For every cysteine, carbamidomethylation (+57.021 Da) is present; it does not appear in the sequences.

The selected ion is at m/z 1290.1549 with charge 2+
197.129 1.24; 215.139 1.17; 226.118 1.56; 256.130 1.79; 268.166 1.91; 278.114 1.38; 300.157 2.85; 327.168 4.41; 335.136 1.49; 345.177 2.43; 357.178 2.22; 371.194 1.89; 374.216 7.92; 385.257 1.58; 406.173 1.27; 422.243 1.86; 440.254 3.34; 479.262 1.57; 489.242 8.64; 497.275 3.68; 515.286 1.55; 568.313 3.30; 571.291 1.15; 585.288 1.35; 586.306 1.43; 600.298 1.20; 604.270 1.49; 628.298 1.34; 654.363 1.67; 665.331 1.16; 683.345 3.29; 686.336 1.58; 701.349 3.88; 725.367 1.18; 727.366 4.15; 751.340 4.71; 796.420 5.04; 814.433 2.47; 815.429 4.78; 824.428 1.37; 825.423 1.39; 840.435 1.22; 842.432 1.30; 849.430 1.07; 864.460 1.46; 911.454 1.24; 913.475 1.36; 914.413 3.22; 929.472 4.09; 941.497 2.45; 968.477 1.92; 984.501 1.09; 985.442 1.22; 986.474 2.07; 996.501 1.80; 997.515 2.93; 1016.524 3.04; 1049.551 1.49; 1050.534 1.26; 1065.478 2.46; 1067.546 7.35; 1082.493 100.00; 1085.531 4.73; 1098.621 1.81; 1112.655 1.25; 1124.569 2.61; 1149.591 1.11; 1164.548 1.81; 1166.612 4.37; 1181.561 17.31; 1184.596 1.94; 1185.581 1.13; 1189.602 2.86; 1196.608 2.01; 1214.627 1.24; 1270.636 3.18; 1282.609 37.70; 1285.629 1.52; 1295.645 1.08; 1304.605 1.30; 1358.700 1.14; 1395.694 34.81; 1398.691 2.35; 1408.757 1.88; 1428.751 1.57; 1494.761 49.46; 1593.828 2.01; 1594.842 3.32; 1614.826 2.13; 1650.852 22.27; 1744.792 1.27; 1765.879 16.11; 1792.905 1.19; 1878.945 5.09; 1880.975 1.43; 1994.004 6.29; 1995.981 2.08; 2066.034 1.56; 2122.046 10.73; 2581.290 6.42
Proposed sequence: ATATLGADLDGVVITVPAYFDDAQR
Certainty: 0.99
Modified residues: none
Molecular formula: C114H179N29O39
Error: +1.5 ppm
Explained intensity: 78%
Backbone bonds with an ion: 19 of 24
Protein match: Chaperone protein HscA (hscA, A0A7H8UE09)
Taxon: Enterobacter cloacae
Observed mass: 2578.295 Da
Residues the ladder does not order: A1-T4, A23-R25
Annotated peaks:
* 374.22 = y3
* 489.24 = y4
* 604.27 = y5
* 751.34 = y6
* 914.41 = y7
* 985.44 = y8
* 1082.49 = y9
* 1181.56 = y10
* 1282.61 = y11
* 1395.69 = y12
* 1494.76 = y13
* 1593.83 = y14
* 1650.85 = y15
* 1765.88 = y16
* 1878.95 = y17
* 1994.00 = y18
* 2122.05 = y20
* 345.18 = b4
* 515.29 = b6
* 701.35 = b8
* 814.43 = b9
* 986.47 = b11
* 1065.48 = y9-NH3
* 1164.55 = y10-NH3
* 226.12 = b3-H2O
* 327.17 = b4-H2O
* 440.25 = b5-H2O
* 497.28 = b6-H2O
* 568.31 = b7-H2O
* 683.35 = b8-H2O
* 796.42 = b9-H2O
* 911.45 = b10-H2O
* 968.48 = b11-H2O
* 1067.55 = b12-H2O
* 1166.61 = b13-H2O
* 197.13 = int(VP)
* 215.14 = int(TL)
* 268.17 = int(VPA)
* 300.16 = int(ADL)
* 357.18 = int(LGAD)
* 371.19 = int(DGVV)
* 1594.84 = y14 isotope

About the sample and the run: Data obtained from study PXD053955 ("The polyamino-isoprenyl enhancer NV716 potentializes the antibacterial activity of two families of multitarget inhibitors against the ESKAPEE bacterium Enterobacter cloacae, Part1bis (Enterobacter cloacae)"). Organism(s): Enterobacter cloacae. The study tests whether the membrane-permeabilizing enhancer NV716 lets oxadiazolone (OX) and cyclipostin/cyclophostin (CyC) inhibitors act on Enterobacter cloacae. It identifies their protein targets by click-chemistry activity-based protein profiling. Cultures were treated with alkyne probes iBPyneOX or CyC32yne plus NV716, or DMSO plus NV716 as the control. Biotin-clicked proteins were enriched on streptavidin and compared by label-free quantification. Proteins were proteolysed with trypsin. MS instrument: Q Exactive Plus. Processing: isotope clusters collapsed and converted to charge 1; other peaks left as measured.